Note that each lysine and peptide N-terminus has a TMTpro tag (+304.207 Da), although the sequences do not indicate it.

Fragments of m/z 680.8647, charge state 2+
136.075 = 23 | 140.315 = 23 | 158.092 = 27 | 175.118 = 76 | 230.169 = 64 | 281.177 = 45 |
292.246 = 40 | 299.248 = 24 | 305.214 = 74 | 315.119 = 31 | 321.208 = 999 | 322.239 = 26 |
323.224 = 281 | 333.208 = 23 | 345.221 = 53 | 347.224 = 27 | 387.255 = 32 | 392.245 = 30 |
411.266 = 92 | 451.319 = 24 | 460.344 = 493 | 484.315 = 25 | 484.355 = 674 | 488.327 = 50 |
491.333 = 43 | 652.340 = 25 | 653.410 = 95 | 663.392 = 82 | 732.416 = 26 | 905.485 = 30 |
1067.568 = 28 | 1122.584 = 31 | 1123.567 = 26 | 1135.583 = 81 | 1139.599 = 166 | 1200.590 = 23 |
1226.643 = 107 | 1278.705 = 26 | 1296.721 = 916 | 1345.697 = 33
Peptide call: SGM[+15.9949]LSYGLGR, probability 90%
Modifications: oxidation on M3
Chemical formula: C52[13C]7H98N14[15N]2O18S
Precursor mass error: +0.5 ppm
Share of listed intensity explained: 7%
Backbone bonds with an ion: 4 of 9
Source protein: Lipid transferase CIDEB (Cideb, O70303)
Position in protein: 112-121
Species: Mus musculus
Measured neutral mass: 1359.715 Da
What each peak is:
* 175.118 = y1
* 345.221 = y3
* 652.340 = y6
* 392.245 = b1
* 158.092 = y1-NH3
* 905.485 = y9-CH4SO
* 732.416 = b5-CH4SO
* 136.075 = Imm-Y
* 305.214 = tag ion

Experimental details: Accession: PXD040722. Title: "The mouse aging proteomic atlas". Origin (species): Mus musculus. Conditions of this sample: strain: C57BL/6J; genotype: wild type; mixed in run: ages 6, 15, 24 and 30 months. For digestion, trypsin was used. The mass spectrometer was Orbitrap Fusion Lumos.